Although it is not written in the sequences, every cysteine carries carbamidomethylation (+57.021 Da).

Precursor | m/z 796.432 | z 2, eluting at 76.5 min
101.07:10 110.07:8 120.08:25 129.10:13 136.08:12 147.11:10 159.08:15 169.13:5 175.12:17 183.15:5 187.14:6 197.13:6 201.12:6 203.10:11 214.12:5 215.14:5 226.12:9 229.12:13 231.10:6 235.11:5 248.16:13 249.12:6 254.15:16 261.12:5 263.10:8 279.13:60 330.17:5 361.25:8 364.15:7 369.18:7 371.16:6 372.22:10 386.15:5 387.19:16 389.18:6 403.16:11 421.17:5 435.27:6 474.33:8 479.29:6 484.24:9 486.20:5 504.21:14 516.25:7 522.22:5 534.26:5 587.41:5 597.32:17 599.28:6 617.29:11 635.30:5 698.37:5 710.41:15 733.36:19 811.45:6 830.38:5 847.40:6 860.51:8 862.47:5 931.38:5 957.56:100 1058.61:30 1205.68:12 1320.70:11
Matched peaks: y1 147.11 | y2 248.16 | y3 361.25 | y4 474.33 | y5 587.41 | y8 860.51 | y9 957.56 | y9 2+ 479.29 | y10 1058.61 | y11 1205.68 | y12 1320.70 | b2 159.08 | b4 387.19 | b5 534.26 | b6 635.30 | y1-H2O 129.10 | b3-H2O 254.15 | b4-H2O 369.18 | b5-H2O 516.25 | b6-H2O 617.29 | TI-CO internal 187.14 | TI-H2O internal 197.13 | ID-CO internal 201.12 | TI internal 215.14 | ID internal 229.12 | DF-CO internal 235.11 | FT internal 249.12 | DF internal 263.10 | TID internal 330.17 | DFT internal 364.15 | PGSE internal 371.16 | PGSEL internal 484.24 | PGSELL internal 597.32 | imm F 120.08
Best hit: GTIDFTPGSELLITK (99%)
Mods: none | Theoretical neutral mass: 1590.8505 Da | Protein: Unconventional myosin-Ic (MYO1C, O00159) | Protein's organism: Homo sapiens | Precursor neutral mass: 1590.849 Da | Stretches of unproven order: G1-T2, G8-E10

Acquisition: The sample was taken from Homo sapiens. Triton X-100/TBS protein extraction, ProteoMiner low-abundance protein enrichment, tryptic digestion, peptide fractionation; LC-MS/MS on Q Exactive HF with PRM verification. Recorded for this sample: material: kidney tissue; method: LC-MS/MS, Q Exactive HF. Fragmentation: HCD.